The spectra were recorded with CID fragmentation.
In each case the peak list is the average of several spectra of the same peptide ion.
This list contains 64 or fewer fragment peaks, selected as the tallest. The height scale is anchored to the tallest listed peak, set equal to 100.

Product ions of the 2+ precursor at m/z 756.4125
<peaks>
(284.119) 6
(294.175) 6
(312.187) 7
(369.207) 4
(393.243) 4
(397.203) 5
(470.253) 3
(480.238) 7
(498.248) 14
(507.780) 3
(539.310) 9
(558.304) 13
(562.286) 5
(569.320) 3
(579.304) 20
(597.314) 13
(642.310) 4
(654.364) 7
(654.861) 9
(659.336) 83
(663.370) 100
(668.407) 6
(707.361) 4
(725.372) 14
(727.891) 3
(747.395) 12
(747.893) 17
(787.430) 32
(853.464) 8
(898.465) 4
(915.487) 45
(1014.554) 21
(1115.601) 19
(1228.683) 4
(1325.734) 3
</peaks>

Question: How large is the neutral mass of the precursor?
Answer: 1510.810 Da [(m/z − 1.00728) × 2].

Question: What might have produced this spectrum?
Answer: GEPLTVQKPGTQTR - very strong, 99%

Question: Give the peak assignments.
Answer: 663.370 y(12)++ | 659.336 y(6) | 915.487 y(8) | 787.430 y(7) | 1014.554 y(9) | 579.304 b(6)-H2O | 1115.601 y(10) | 747.893 p-NH3++ | 725.372 b(7) | 498.248 b(5) | 597.314 b(6) | 558.304 y(10)++ | 747.395 p-H2O++ | 539.310 internal PLTVQ | 654.861 y(12)-NH3++ | 853.464 b(8) | 654.364 y(12)-H2O++ | 312.187 internal PLT | 480.238 b(5)-H2O | 294.175 internal PLT-H2O | 284.119 b(3) | 397.203 b(4) | 562.286 y(5) | 898.465 y(8)-NH3 | 369.207 a(4) | 642.310 y(6)-NH3 | 707.361 b(7)-H2O | 1228.683 y(11) | 727.891 y(13)++ | 1325.734 y(12) | 569.320 a(6) | 507.780 y(9)++ | 470.253 a(5)